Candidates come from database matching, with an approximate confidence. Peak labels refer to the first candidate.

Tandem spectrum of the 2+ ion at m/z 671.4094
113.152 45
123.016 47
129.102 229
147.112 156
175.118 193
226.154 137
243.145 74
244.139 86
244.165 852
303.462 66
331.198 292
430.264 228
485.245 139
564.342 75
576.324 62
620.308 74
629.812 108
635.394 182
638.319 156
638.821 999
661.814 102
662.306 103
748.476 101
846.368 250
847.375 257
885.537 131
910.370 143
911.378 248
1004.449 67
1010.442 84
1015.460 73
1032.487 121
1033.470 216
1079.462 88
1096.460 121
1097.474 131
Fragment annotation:
- y1, 175.118
- y5, 635.394
- y7, 885.537
- y6, 748.476
- y9^2, 564.342
- b5-H2O, 576.324
Possible sequences:
* TINKHLPLLHR: 90%
Mods: none | Formula: C61H104N20O14 | Theoretical neutral mass: 1340.8041 Da | Mass error: +0.1 ppm | Cleavages seen: 5 of 10 | From protein: Oligopeptidase F (BATR1942_03410, A0ABM5LV82) | Position in protein: 342-352 | Precursor neutral mass: 1340.804 Da
Apparently also in the isolation window: NRVDYM(+15.99)DVSPK/2 at m/z 670.32, with y1 147.112, y2 244.165, y3 331.198, y4 430.264, b4 485.245, b7 910.370, b9 1096.460

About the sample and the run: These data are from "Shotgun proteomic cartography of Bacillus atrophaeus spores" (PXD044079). The biological material was derived from Bacillus atrophaeus ATCC 9372. Proteolysis was carried out with trypsin. Spectrometer: Q Exactive HF.